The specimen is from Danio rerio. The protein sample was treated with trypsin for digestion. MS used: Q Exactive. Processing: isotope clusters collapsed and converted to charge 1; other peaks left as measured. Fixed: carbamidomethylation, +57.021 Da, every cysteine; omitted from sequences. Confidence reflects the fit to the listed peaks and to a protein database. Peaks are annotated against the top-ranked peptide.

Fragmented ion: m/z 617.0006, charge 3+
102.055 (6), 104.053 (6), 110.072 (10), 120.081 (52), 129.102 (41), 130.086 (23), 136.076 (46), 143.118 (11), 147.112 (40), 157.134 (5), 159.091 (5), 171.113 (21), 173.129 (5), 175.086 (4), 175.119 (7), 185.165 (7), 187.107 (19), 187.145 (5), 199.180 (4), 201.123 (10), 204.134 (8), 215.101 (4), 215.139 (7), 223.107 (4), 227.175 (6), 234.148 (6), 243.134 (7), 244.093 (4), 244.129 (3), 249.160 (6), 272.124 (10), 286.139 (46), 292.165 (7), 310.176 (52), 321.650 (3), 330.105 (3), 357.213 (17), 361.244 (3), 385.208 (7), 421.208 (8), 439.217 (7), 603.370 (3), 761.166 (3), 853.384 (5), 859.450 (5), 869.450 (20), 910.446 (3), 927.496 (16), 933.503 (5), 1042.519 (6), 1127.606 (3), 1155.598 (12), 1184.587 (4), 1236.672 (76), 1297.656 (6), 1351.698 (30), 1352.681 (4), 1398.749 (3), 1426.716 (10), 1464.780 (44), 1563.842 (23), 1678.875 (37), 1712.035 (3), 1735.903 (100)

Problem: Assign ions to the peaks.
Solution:
147.112,y1 +K
310.176,y2 +Y
439.217,y3 +E
933.503,y9
1236.672,y11 +FR
1351.698,y12 +D
1464.780,y13 +I
1563.842,y14 +V
1678.875,y15 +D
1735.903,y16 +G
171.113,b2 +IG
286.139,b3 +D
385.208,b4 +V
129.102,y1-H2O
130.086,y1-NH3
292.165,y2-H2O
421.208,y3-H2O
859.450,y8-NH3
143.118,a2
357.213,a4
187.107,int. DV-CO
199.180,int. LL-CO
215.101,int. DV
215.139,int. LE-CO
227.175,int. LL
243.134,int. LE
272.124,int. GDV
102.055,imm E
120.081,imm F
136.076,imm Y

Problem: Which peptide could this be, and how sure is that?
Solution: IGDVIDFRGPGGLLEYK (almost certain)

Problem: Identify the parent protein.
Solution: NADH-cytochrome b5 reductase (cyb5r1, Q7ZVF8), residues 139 to 155.

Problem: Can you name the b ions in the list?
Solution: b2, b3 and b4.

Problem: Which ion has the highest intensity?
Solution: The peak at m/z 1735.903 is the ion y16, which here means the last 16 residues (GDVIDFRGPGGLLEYK), charge 1+.

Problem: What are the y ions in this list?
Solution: y1, y2, y3, y9, y11, y12, y13, y14, y15 and y16.